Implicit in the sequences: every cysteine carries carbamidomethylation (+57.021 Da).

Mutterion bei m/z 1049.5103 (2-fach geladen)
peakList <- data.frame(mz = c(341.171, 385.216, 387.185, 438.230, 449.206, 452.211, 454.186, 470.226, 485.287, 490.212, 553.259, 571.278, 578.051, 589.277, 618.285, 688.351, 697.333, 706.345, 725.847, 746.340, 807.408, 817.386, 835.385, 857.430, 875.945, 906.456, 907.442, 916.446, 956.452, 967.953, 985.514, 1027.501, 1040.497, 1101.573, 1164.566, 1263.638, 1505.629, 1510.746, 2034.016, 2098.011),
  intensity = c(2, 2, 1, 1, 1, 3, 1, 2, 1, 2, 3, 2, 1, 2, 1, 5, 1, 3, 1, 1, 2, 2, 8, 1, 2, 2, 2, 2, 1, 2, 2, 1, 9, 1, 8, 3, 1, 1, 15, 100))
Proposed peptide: VDATTTVM(ox)VPLM(ox)THTGTYK [probable]
Elemental formula: C90H148N22O31S2
Calculated monoisotopic mass: 2097.0122 Da
Mass error: -2.9 ppm
Explained intensity: 74%
Bond coverage: 7 of 18
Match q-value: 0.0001
Order not fixed by the main ion series: V1-T4, P10-M12, H14-K19
Fragment annotation: 387.185 (b4+); 449.206 (internal-TTVM(ox)); 470.226 (b5-H2O+); 571.278 (b6-H2O+); 589.277 (b6+); 688.351 (b7+); 697.333 (y12-NH3++); 706.345 (y6+); 807.408 (y7+); 817.386 (b8-H2O+); 835.385 (b8+); 916.446 (b9-H2O+); 1040.497 (parent-H2O++); 1164.566 (y10+); 1263.638 (y11+); 2098.011 (parent+)

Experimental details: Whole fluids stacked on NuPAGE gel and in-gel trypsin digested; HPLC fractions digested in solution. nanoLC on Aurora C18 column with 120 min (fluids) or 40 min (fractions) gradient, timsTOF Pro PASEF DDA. The protein sample was treated with trypsin for digestion. Acquisition instrument: timsTOF Pro.